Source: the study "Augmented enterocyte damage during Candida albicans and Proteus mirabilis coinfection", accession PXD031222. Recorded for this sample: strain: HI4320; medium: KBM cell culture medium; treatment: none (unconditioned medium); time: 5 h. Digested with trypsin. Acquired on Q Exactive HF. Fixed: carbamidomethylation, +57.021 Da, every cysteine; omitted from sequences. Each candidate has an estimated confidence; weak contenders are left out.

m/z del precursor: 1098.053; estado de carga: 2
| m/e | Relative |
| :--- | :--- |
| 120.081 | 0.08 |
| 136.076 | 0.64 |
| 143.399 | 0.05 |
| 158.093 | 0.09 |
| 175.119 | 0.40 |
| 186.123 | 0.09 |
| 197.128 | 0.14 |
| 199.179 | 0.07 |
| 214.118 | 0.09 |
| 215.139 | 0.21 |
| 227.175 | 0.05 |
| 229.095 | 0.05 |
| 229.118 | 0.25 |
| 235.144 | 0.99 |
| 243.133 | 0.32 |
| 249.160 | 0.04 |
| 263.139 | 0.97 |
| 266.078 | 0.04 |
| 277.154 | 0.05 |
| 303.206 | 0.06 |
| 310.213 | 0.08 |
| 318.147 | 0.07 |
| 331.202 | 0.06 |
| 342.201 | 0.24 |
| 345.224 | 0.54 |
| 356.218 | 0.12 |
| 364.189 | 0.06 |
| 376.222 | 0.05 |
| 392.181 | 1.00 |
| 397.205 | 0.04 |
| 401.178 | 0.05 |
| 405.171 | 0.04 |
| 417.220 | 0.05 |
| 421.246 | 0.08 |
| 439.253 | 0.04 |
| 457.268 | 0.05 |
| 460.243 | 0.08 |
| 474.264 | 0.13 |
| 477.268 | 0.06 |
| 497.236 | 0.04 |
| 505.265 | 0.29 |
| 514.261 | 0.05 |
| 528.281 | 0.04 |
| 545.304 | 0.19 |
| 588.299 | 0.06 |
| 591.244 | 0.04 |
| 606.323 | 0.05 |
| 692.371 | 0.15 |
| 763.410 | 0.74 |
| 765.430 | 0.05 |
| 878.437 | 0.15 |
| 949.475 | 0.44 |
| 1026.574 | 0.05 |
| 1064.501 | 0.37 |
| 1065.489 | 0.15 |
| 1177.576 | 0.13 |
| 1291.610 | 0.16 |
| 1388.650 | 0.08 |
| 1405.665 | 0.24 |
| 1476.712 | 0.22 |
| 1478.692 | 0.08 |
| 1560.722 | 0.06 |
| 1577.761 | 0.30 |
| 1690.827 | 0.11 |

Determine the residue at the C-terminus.
Arginine, symbol R.

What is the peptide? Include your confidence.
{"YVELLTANNIDADAFAEGIR": 0.99}

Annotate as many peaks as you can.
392.181 b(3), 235.144 a(2), 263.139 b(2), 763.410 y(7), 136.076 imm(Y), 345.224 y(3), 949.475 y(9), 175.119 y(1), 1064.501 y(10), 243.133 int. EL, 1577.761 y(15), 505.265 b(4), 229.118 int. VE, 1405.665 y(13), 342.201 int. VEL, 1476.712 y(14), 215.139 int. LT, 545.304 y(5), 692.371 y(6), 878.437 y(8), 197.128 int. LT-18, 1177.576 y(11), 474.264 y(4), 356.218 int. ELL, 1690.827 y(16), 158.093 y(1)-17, 120.081 imm(F), 1388.650 y(13)-17, 199.179 int. LL-28, 1560.722 y(15)-17, 477.268 a(4), 364.189 a(3), 229.095 int. NN, 227.175 int. LL, 401.178 int. TANN, 457.268 int. ELLT, 528.281 y(5)-17

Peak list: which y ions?
y1, y3, y4, y5, y6, y7, y8, y9, y10, y11, y13, y14, y15 and y16.

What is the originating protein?
Periplasmic chaperone PpiD (ppiD, B4EU57, Proteus mirabilis), residues 138 to 157.

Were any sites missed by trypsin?
Missed cleavages: none.